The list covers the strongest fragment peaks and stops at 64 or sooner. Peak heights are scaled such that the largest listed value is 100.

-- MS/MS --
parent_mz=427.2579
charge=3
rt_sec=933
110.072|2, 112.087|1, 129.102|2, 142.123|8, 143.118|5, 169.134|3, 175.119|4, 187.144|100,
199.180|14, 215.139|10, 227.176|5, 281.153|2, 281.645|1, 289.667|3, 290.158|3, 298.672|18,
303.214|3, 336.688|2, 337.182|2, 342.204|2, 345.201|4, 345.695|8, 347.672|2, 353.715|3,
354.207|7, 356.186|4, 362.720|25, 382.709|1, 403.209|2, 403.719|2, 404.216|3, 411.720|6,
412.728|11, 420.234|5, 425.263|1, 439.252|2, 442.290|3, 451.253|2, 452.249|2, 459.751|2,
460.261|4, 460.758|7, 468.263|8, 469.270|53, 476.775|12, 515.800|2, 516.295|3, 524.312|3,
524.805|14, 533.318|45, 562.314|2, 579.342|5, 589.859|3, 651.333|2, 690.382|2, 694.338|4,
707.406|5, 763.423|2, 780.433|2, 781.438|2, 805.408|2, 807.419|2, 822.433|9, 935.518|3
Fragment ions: 303.214 y2 +RK, 362.720 y5^2+ +QHR, 420.234 y6^2+ +D, 476.775 y7^2+ +L, 533.318 y8^2+ +L, 589.859 y9^2+ +I, 215.139 b2 +TI, 129.102 y1-18, 442.290 y3-17, 579.342 y4-17, 707.406 y5-17, 354.207 y5-17^2+, 822.433 y6-17, 411.720 y6-17^2+, 935.518 y7-17, 468.263 y7-17^2+, 524.312 y8-18^2+, 524.805 y8-17^2+, 187.144 a2, 199.180 int IL-28, 227.176 int IL, 342.204 int LLD, 110.072 imm H, 112.087 imm R-17
Peptide matches:
1) TILLDQHRRK, probability 99%
Calculated mass: 1278.7521 Da; Error: -0.1 ppm; Explained intensity: 60%; Backbone bonds with an ion: 6 of 9; Precursor neutral mass: 1278.752 Da; Stretches of unproven order: Q6-R8, R9-K10

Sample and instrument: Sample conditions: run type: standard. How were the ions fragmented? By HCD. These are synthetic peptides, not a digest.